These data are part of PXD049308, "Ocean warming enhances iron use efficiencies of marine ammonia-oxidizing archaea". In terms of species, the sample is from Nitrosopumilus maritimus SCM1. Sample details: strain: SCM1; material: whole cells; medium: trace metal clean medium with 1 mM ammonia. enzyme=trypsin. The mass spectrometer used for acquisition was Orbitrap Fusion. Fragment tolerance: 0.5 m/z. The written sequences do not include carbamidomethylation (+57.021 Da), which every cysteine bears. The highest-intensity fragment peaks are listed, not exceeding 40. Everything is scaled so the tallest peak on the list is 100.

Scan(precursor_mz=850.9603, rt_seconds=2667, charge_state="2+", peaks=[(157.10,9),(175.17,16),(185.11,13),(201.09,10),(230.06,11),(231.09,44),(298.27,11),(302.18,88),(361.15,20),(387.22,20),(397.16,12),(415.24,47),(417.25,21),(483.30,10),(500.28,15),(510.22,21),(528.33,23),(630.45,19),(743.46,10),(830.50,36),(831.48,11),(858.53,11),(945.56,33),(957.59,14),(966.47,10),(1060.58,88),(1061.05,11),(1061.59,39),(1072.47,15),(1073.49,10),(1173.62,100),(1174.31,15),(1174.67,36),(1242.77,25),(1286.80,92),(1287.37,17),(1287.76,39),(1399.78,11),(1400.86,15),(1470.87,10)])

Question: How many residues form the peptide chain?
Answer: The peptide is 15 residues long.

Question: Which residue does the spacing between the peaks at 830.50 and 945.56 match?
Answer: A difference of 115.06 is observed; it matches aspartate (D), residue mass 115.03.

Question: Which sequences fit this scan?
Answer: TEAILLDDSLNVLER
Assignment confidence: very strong

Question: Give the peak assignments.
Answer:
mz,ion
157.10,y1-H2O
175.17,y1
231.09,b2
302.18,b3
387.22,a4
397.16,b4-H2O
415.24,b4
417.25,y3
500.28,a5
510.22,b5-H2O
528.33,b5
630.45,y5
743.46,y6
830.50,y7
831.48,y7 isotope
945.56,y8
1060.58,y9
1173.62,y10
1286.80,y11
1399.78,y12
1470.87,y13